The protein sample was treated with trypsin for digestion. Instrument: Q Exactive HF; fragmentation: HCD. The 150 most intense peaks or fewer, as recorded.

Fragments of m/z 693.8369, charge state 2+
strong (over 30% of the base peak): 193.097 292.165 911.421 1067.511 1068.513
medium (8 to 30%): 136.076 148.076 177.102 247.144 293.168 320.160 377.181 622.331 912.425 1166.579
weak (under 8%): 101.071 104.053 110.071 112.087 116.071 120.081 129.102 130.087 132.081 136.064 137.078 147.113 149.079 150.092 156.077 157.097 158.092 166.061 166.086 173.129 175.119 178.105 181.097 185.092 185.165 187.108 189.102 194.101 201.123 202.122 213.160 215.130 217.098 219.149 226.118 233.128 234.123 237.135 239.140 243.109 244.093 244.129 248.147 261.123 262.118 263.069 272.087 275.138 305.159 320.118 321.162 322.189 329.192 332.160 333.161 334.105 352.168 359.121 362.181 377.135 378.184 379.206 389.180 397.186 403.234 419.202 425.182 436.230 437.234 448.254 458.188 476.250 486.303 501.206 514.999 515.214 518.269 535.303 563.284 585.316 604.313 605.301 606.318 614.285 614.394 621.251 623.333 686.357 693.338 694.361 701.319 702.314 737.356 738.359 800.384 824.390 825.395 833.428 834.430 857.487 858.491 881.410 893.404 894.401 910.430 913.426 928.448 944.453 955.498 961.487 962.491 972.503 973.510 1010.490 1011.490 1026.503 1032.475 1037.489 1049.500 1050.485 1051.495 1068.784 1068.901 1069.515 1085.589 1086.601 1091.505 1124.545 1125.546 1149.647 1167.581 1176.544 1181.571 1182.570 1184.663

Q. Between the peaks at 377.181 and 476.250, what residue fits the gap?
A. The separation is 99.069, consistent with valine (V) at residue mass 99.068.

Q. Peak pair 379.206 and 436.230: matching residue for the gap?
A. That is a gap of 57.024, so it matches glycine (G) (residue mass 57.021).

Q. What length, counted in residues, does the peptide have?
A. 13 residues long.

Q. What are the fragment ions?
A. y_1 175.119 | y_2 322.189 | y_3 379.206 | y_4 436.230 | y_5 535.303 | y_6 622.331 | y_7 737.356 | y_8 824.390 | y_9 911.421 | y_10 1010.490 | y_11 1067.511 | y_12 1166.579 | b_2 320.160 | b_3 377.181 | b_4 476.250 | b_5 563.284 | y_1-NH3 158.092 | y_2-NH3 305.159 | y_3-NH3 362.181 | y_4-NH3 419.202 | y_5-NH3 518.269 | y_6-NH3 605.301 | y_9-H2O 893.404 | y_11-H2O 1049.500 | y_11-NH3 1050.485 | a_1 193.097 | a_2 292.165 | a_4 448.254 | int VG-CO 129.102 | int VG 157.097 | int VS 187.108 | int GVS-H2O 226.118 | int GVS 244.129 | int GGF 262.118 | immonium R-NH3 112.087 | immonium F 120.081 | immonium Y 136.076 | immonium Y+i 137.078 | a_1+i 194.101 | a_2+i 293.168 | b_2+i 321.162 | b_3+i 378.184 | y_4+i 437.234 | y_6+i 623.333 | y_7+i 738.359 | y_8+i 825.395 | y_9-H2O+i 894.401 | y_9+i 912.425 | y_9+2i 913.426 | y_10+i 1011.490 | y_11-NH3+i 1051.495 | y_11+i 1068.513 | y_11+2i 1069.515 | y_12+i 1167.581

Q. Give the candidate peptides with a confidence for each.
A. (cam)-YVGVSSDSVGGFR
ID confidence: 85%

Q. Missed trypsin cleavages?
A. Zero missed sites.

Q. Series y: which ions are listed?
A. y1, y2, y3, y4, y5, y6, y7, y8, y9, y10, y11 and y12.

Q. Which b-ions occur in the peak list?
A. b2, b3, b4 and b5.